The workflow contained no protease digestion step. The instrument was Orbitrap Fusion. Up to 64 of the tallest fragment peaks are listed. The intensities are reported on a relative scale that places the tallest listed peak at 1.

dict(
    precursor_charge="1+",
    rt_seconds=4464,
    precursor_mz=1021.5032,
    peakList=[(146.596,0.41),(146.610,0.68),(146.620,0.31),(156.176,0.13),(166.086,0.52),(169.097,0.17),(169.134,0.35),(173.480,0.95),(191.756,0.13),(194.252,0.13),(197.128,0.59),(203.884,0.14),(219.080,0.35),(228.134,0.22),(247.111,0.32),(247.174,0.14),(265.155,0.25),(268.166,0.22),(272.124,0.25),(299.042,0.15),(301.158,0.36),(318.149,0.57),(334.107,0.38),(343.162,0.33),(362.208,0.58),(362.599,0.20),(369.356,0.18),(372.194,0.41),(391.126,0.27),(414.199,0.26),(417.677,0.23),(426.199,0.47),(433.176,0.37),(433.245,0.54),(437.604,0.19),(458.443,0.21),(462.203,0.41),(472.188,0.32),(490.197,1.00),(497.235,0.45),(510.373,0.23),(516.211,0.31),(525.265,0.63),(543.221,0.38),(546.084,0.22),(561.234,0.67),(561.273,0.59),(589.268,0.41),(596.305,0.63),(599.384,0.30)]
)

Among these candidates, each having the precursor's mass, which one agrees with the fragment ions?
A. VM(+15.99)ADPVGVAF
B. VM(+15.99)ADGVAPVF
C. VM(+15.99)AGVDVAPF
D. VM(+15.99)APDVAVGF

Which one? B, VM(+15.99)ADGVAPVF.

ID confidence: confident, 99%
Annotation: 166.086 (y1) | 228.134 (internal-GVA) | 247.111 (b2) | 265.155 (y2) | 268.166 (internal-VAP) | 272.124 (internal-DGV) | 318.149 (b3) | 334.107 (internal-M(+15.99)AD) | 343.162 (internal-ADGV) | 362.208 (y3) | 391.126 (internal-M(+15.99)ADG) | 426.199 (b5-CH4SO) | 433.176 (b4) | 433.245 (y4) | 462.203 (a5) | 472.188 (b5-H2O) | 490.197 (b5) | 525.265 (b6-CH4SO) | 561.273 (a6) | 589.268 (b6) | 596.305 (b7-CH4SO)